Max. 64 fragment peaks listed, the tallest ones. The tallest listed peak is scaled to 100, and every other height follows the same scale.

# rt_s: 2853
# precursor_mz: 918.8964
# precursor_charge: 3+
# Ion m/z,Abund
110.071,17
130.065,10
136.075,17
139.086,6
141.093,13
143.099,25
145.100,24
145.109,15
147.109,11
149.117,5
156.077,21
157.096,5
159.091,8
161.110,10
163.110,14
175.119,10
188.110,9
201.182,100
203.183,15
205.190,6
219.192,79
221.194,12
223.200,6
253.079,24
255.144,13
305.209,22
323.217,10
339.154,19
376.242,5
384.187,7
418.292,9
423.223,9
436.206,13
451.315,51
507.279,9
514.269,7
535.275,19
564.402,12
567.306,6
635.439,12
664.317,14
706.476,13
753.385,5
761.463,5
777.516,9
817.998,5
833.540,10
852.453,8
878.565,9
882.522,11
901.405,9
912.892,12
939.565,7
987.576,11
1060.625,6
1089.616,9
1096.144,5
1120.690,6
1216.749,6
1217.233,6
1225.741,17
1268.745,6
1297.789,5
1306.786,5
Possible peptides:
#1 EIGK(itraq8)LEDK(itraq8)LELTAAAIK(itraq8) (0.99)
Modifications: an iTRAQ 8-plex tag on K4, an iTRAQ 8-plex tag on K8 and an iTRAQ 8-plex tag on K17
Elemental formula: C103[13C]21H216N29[15N]3O36
Calculated monoisotopic mass: 2753.6671 Da
Explained intensity: 20%
Bond coverage: 10 of 16
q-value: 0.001
Protein: Putative collagen alpha-1(V) chain isoform X2 (C7M84_023331, A0A3R7MIH1)
Position in protein: 194-210
Observed mass: 2753.667 Da
Interpreted peaks: y_1+ at 451.315, y_2+ at 564.402, y_3+ at 635.439, y_4+ at 706.476, b_8++ at 761.463, y_5+ at 777.516, b_9++ at 817.998, y_10++ at 833.540, y_6+ at 878.565, b_10++ at 882.522, p-H2O+++ at 912.892, b_14++ at 1060.625, b_7+ at 1089.616, b_15++ at 1096.144, y_8+ at 1120.690, y_9-NH3+ at 1216.749

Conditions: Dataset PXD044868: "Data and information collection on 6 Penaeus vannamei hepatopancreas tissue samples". Sample species: Penaeus vannamei. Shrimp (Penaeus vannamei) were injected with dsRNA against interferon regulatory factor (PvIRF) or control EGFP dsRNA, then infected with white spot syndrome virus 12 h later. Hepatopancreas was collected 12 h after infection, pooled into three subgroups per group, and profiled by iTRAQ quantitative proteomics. Recorded for this sample: material: hepatopancreas; treatment: white spot syndrome virus infection; time: 12 h post infection. The digesting enzyme was trypsin. Spectrometer: Q Exactive HF.